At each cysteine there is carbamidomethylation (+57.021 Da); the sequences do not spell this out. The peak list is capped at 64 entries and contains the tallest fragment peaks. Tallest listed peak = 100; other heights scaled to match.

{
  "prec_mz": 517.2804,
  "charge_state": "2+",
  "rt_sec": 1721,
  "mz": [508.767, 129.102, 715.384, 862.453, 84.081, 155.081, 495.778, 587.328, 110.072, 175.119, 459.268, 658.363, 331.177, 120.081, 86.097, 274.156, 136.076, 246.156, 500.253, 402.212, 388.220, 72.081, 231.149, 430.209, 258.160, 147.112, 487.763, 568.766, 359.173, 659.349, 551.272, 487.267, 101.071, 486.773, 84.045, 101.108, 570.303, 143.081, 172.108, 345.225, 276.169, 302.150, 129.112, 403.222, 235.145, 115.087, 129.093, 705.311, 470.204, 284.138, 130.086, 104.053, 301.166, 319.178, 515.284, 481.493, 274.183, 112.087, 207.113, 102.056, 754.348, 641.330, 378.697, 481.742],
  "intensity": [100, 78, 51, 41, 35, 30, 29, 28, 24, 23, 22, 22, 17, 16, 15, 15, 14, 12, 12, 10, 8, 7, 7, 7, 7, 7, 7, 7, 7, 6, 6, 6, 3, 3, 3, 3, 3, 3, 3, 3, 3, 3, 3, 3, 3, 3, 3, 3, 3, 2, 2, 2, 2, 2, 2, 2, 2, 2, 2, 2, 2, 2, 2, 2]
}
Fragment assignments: 175.119 (y(1) +R), 246.156 (y(2) +A), 345.225 (y(3) +V), 459.268 (y(4) +N), 587.328 (y(5) +Q), 658.363 (y(6) +A), 715.384 (y(7) +G), 862.453 (y(8) +F), 172.108 (b(1) +(carb)-K), 319.178 (b(2) +F), 570.303 (y(5)-17), 301.166 (b(2)-18), 302.150 (b(2)-17), 359.173 (b(3)-17), 430.209 (b(4)-17), 508.767 (prec-17^2), 72.081 (imm. V), 84.045 (imm. Q-17), 84.081 (imm. K-17), 101.071 (imm. Q), 101.108 (imm. K), 112.087 (imm. R-17), 120.081 (imm. F)
Leading candidate: (carb)-KFGAQNVAR
Chance of being right: 99%
Alternatives: -
Mods: carbamylation on the N-terminus; Calculated monoisotopic mass: 1032.5465 Da; Error: -0.2 ppm; Backbone bonds with an ion: 8 of 8; Protein: Telomeric repeat-binding factor 2-interacting protein 1 (TERF2IP, Q9NYB0); Location: 384-392; Species: Homo sapiens

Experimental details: Derived from Homo sapiens. Sample conditions: strain: U2OS; treatment: untreated; time: 0 h; extract: His10-SUMO-2 conjugate purification (denaturing). The protease here was trypsin. Tandem mass spectra were obtained by HCD.